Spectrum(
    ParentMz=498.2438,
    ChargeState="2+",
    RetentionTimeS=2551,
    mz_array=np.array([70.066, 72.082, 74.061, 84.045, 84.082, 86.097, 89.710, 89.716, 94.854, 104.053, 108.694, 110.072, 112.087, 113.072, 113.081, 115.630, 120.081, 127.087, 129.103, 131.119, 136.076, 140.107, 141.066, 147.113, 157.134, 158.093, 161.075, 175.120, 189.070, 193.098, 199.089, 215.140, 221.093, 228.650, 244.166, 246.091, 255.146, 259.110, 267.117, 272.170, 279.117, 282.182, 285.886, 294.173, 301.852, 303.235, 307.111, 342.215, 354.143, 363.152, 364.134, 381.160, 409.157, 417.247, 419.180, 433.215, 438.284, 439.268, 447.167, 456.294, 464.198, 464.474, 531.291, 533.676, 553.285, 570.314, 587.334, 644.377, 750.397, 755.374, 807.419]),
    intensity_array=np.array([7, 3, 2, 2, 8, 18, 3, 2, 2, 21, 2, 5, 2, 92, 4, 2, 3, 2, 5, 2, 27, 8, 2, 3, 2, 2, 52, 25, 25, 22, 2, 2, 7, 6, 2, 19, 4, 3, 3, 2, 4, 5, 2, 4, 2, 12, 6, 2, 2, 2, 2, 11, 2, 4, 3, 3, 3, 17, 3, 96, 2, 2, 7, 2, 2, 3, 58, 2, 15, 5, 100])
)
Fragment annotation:
175.120	y1
456.294	y3
587.334	y4
294.173	y4(2+)
750.397	y5
807.419	y6
189.070	b2
246.091	b3
409.157	b4
158.093	y1-NH3
342.215	y2-NH3
438.284	y3-H2O
439.268	y3-NH3
570.314	y4-NH3
161.075	a2
381.160	a4
193.098	internal GY-CO
221.093	internal GY
282.182	internal PK(prop)
70.066	imm. P
104.053	imm. M
112.087	imm. R-NH3
136.076	imm. Y
Proposed peptide: GMGYMPK(prop)R, probability 0.90
Modified residues: propionylation on K7
Chemical formula: C43H70N12O11S2
Calculated monoisotopic mass: 994.4728 Da
Precursor error: +0.2 ppm
Explained intensity: 67%
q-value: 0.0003
Observed mass: 994.473 Da

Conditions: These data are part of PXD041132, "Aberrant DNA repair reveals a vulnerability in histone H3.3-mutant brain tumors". The sample was prepared from Homo sapiens. The proteins had been digested by trypsin. The instrument in this experiment was Q Exactive HF; ions were fragmented by HCD.